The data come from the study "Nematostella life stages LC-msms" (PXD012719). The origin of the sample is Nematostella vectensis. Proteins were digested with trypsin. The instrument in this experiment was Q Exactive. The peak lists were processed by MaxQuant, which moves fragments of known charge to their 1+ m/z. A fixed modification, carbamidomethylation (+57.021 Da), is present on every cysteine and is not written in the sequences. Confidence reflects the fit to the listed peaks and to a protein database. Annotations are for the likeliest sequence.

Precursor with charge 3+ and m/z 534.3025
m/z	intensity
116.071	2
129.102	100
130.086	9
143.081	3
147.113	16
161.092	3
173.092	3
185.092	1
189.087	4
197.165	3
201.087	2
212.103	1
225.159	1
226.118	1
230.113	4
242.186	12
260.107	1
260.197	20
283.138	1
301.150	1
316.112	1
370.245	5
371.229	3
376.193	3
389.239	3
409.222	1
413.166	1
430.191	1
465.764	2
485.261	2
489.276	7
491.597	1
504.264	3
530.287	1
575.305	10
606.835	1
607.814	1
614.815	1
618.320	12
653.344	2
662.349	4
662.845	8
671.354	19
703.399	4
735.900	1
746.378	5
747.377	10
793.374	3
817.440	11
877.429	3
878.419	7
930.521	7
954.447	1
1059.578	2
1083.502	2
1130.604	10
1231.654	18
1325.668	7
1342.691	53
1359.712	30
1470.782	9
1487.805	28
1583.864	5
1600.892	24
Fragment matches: [(147.113, "y(1)"), (260.197, "y(2)"), (389.239, "y(3)"), (504.264, "y(4)"), (575.305, "y(5)"), (703.399, "y(6)"), (817.440, "y(7)"), (409.222, "y(7)++"), (930.521, "y(8)"), (465.764, "y(8)++"), (530.287, "y(9)++"), (1130.604, "y(10)"), (1231.654, "y(11)"), (1359.712, "y(12)"), (1487.805, "y(13)"), (242.186, "b(2)"), (370.245, "b(3)"), (606.835, "b(11)++"), (671.354, "b(12)++"), (129.102, "y(1)-H2O"), (130.086, "y(1)-NH3"), (371.229, "y(3)-H2O"), (607.814, "y(11)-NH3++"), (1342.691, "y(12)-NH3"), (1470.782, "y(13)-NH3"), (735.900, "y(13)-NH3++"), (225.159, "b(2)-NH3"), (662.349, "b(12)-H2O++"), (662.845, "b(12)-NH3++"), (1600.892, "parent"), (173.092, "int. TA"), (201.087, "int. AE"), (212.103, "int. QT-H2O"), (230.113, "int. QT"), (283.138, "int. QTA-H2O"), (301.150, "int. QTA"), (316.112, "int. ADE"), (430.191, "int. QTAE")]
Peptide matches:
1. LKQTAELNKADELK (0.99)
Molecular formula: C69H121N19O24; Matched intensity: 83%; Backbone bonds with an ion: 13 of 13; Protein: Large ribosomal subunit protein uL13 (NEMVEDRAFT_v1g188032, A7SBZ8); Observed mass: 1599.886 Da